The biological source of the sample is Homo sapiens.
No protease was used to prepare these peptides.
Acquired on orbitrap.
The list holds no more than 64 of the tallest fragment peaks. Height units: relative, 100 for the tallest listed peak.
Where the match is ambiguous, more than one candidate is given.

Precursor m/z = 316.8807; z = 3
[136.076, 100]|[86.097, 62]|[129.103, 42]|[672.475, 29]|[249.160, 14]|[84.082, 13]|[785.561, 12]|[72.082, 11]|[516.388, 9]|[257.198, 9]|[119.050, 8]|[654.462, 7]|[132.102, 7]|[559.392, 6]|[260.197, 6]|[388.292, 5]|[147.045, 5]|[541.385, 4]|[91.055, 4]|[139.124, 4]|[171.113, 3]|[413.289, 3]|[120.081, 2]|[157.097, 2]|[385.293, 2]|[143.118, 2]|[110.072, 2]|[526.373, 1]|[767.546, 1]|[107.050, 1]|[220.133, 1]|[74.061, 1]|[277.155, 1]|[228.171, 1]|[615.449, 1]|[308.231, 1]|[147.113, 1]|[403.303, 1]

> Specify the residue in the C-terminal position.
Leucine or isoleucine, written L/I.

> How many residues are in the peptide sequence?
Peptide length = 8 residues.

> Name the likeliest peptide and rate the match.
YLGVKKKL (confidence 99%)

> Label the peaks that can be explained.
132.102 (y1), 260.197 (y2), 388.292 (y3), 516.388 (y4), 308.231 (y5^2), 672.475 (y6), 785.561 (y7), 277.155 (b2), 249.160 (a2), 129.103 (internal-GV-CO), 143.118 (internal-LG-CO), 157.097 (internal-GV), 171.113 (internal-LG), 228.171 (internal-VK), 257.198 (internal-KK), 385.293 (internal-KKK), 413.289 (internal-GVKK), 72.082 (V immonium), 84.082 (K-NH3 immonium), 86.097 (L/I immonium), 136.076 (Y immonium)

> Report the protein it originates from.
Arf-GAP with Rho-GAP domain, ANK repeat and PH domain-containing protein 1 (ARAP1, Q96P48), residues 1345 to 1352.

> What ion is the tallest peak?
The ion Y immonium gives the peak at m/z 136.076; it corresponds to the immonium ion of tyrosine.